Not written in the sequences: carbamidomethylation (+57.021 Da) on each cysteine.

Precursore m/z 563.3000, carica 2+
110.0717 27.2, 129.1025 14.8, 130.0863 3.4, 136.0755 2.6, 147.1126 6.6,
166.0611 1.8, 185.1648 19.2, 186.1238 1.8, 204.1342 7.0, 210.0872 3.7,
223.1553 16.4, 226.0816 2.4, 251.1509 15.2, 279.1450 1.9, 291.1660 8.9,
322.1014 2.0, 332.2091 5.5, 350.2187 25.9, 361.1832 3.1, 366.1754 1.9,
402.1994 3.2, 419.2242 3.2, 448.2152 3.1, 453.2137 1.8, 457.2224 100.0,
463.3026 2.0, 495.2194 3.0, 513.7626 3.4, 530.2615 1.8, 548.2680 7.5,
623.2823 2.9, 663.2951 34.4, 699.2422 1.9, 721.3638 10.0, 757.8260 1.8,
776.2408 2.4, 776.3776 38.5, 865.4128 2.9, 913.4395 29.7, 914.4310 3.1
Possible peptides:
* VIHIDEQSGK, 0.99
Modified residues: none | Elemental formula: C48H80N14O17 | Theoretical neutral mass: 1124.5826 Da | Mass error: +2.5 ppm | Matched intensity: 90% | Bond coverage: 9 of 9 | Protein's organism: Homo sapiens
Fragment matches: 110.07 immonium H, 129.10 y1-18, 130.09 y1-17, 147.11 y1, 185.16 a2, 186.12 y2-18, 204.13 y2, 223.16 internal-IH-28, 251.15 internal-IH, 291.17 y3, 332.21 b3-18, 350.22 b3, 366.18 internal-HID, 402.20 y4-17, 419.22 y4, 448.22 y8-18^2, 457.22 y8^2, 463.30 b4, 495.22 internal-HIDE, 513.76 y9^2, 530.26 y5-18, 548.27 y5, 663.30 y6, 776.38 y7, 913.44 y8

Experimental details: Species sampled: Homo sapiens. Precursor fragmentation: HCD.